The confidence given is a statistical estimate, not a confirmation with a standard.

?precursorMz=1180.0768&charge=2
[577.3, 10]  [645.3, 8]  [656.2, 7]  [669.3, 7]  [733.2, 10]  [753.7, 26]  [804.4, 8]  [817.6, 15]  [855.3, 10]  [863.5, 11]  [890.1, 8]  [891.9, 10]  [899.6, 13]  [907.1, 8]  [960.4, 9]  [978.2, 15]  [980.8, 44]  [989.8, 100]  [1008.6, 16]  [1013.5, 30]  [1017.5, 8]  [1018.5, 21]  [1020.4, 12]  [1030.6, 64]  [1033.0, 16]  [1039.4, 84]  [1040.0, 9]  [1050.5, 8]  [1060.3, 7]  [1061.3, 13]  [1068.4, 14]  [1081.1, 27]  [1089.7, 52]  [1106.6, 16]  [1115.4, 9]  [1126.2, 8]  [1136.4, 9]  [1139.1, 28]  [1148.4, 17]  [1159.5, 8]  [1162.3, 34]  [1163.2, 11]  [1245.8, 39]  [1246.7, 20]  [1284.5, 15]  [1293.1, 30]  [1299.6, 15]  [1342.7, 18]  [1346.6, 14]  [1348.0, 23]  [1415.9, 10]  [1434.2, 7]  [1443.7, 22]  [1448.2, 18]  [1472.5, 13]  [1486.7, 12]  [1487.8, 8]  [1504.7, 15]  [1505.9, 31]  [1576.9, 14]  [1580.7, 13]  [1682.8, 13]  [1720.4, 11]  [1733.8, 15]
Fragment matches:
669.3	y6
855.3	y8
1013.5	y10
1342.7	y13
817.6	b6
1245.8	b10
1504.7	b13
1415.9	b12-H2O
1246.7	b10 13C
Peptide: (+229.16)-GSLLGC(+57.02)SIDITSAADSEAVTY
Estimated probability: 0.90
Next best: none close
Molecular formula: C97[13C]4H164N23[15N]O38S
Monoisotopic mass: 2358.1464 Da
Mass error: -3.1 ppm
Share of listed intensity explained: 14%
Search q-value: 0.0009
From protein: Calpain-2 catalytic subunit (Capn2, Q07009)
Protein positions: 235-255
Taxon: Rattus norvegicus

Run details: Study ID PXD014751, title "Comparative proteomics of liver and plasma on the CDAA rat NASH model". The sample was sourced from Rattus norvegicus. Conditions of this sample: strain: Han Wistar (RjHan:WI); time: 12 weeks on diet; diet: CDAA and CSAA animals mixed in one TMT plex. Proteolytic enzyme: trypsin. The mass spectrometer used was Orbitrap Fusion Lumos, with CID as the fragmentation method. Expect fragment mass errors of up to 0.5 m/z.